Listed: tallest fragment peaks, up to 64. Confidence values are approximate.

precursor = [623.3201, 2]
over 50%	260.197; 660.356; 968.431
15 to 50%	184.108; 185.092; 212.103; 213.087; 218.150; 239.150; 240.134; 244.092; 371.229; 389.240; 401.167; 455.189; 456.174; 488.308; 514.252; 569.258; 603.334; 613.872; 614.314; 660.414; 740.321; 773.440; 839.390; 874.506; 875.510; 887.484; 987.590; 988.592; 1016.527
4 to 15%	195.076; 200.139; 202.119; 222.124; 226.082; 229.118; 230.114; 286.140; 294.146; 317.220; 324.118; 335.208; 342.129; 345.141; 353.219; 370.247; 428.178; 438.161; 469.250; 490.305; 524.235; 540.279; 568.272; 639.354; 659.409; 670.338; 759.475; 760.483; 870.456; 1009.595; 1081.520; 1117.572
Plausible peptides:
  QTENIGDVEIK: 99%
Modifications: none | Elemental formula: C52H88N14O21 | Matched intensity: 58% | Taxon: Chlorobaculum tepidum | Order taken from the database: I10-K11
Peak labels: 260.197: y2; 389.240: y3; 488.308: y4; 603.334: y5; 660.356: y6; 773.440: y7; 887.484: y8; 1016.527: y9; 1117.572: y10; 230.114: b2; 371.229: y3-H2O; 870.456: y8-NH3; 212.103: b2-H2O; 213.087: b2-NH3; 342.129: b3-NH3; 455.189: b4-H2O; 456.174: b4-NH3; 568.272: b5-H2O; 569.258: b5-NH3; 740.321: b7-H2O; 839.390: b8-H2O; 968.431: b9-H2O; 1081.520: b10-H2O; 202.119: a2; 614.314: parent-H2O^2; 226.082: internal EN-H2O; 229.118: internal VE; 244.092: internal EN; 286.140: internal IGD; 345.141: internal TEN; 401.167: internal GDVE

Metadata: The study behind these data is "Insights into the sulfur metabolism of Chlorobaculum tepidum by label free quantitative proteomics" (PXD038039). This one is from Chlorobaculum tepidum TLS. Experimental condition: material: extracellular sulfur globules; time: 20 hours post incubation. Digestion protease: trypsin. The data were collected using HCD fragmentation.